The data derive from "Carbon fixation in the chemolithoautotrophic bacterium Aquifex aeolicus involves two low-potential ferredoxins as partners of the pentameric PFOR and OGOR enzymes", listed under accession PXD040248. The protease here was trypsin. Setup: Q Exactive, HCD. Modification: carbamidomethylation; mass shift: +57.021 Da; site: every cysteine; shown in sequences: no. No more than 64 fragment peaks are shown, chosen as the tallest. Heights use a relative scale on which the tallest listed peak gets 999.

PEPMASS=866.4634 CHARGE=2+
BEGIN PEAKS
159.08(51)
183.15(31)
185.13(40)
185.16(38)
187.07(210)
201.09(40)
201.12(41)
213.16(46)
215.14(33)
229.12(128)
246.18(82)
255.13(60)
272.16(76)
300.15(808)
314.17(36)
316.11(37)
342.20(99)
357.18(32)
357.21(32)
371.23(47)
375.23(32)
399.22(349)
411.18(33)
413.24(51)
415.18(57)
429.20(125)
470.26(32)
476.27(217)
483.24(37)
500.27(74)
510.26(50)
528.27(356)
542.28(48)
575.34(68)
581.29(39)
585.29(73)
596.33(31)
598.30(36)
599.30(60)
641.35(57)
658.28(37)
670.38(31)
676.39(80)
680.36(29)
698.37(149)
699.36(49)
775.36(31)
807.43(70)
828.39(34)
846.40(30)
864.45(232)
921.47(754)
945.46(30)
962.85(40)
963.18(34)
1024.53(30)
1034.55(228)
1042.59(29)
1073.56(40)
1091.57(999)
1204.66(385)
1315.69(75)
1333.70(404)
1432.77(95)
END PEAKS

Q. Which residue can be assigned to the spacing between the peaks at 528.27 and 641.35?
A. A gap of 113.08 fits leucine or isoleucine (L/I), residue mass 113.08.

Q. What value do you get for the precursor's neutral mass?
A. 1730.912 Da, the result of (m/z minus 1.00728) times 2.

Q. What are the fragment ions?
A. 246.18 y2; 476.27 y4; 575.34 y5; 676.39 y6; 807.43 y7; 864.45 y8; 921.47 y9; 1034.55 y10; 1091.57 y11; 1204.66 y12; 1333.70 y13; 1432.77 y14; 187.07 b2; 300.15 b3; 399.22 b4; 528.27 b5; 641.35 b6; 698.37 b7; 357.21 y3-H2O; 1073.56 y11-H2O; 1315.69 y13-H2O; 510.26 b5-H2O; 680.36 b7-H2O; 159.08 a2; 272.16 a3; 371.23 a4; 500.27 a5; 670.38 a7; 185.13 int(AL); 185.16 int(LV-CO); 201.12 int(TV); 213.16 int(LV); 229.12 int(VE); 342.20 int(LVE); 413.24 int(ALVE)

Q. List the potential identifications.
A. DALVEIGIGGMTVTEVK (prob. 99%)

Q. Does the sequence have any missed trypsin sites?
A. Zero.

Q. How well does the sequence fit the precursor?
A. Calculation gives m/z 866.4635, hence an error of -0.1 ppm.

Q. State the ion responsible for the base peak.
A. Peak m/z 1091.57 -> y11: the last 11 residues (GIGGMTVTEVK), charge 1+.